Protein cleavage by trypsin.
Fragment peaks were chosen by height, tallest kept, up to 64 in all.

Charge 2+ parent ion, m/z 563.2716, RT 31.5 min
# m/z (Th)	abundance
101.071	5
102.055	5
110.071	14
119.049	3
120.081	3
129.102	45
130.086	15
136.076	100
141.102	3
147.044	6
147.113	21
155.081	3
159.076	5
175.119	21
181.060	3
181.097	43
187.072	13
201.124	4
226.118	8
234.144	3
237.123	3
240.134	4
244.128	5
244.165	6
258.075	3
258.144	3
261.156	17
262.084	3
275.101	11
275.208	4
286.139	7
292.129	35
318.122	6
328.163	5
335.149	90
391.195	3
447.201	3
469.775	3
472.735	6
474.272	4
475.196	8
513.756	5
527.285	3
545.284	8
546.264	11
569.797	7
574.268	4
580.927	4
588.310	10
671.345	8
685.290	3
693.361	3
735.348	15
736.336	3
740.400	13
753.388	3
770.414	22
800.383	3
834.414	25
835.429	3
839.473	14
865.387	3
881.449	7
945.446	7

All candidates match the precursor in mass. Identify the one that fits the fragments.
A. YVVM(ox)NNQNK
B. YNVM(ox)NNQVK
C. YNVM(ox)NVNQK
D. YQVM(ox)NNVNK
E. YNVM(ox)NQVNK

D fits best. For the b and y ions, the match counts are 3 for A, 1 for B, 1 for C, 9 for D and 3 for E.

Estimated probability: 0.99
Annotation:
| m/z | ion |
|---|---|
| 101.071 | immonium Q |
| 129.102 | y1-H2O |
| 130.086 | y1-NH3 |
| 136.076 | immonium Y |
| 147.113 | y1 |
| 244.128 | y2-NH3 |
| 261.156 | y2 |
| 275.101 | b2-NH3 |
| 292.129 | b2 |
| 328.163 | internal-NNV |
| 391.195 | b3 |
| 474.272 | y4 |
| 475.196 | internal-VM(ox)NN |
| 588.310 | y5 |
| 671.345 | y6-CH4SO |
| 735.348 | y6 |
| 770.414 | y7-CH4SO |
| 834.414 | y7 |
| 865.387 | b7 |
| 945.446 | y8-NH3 |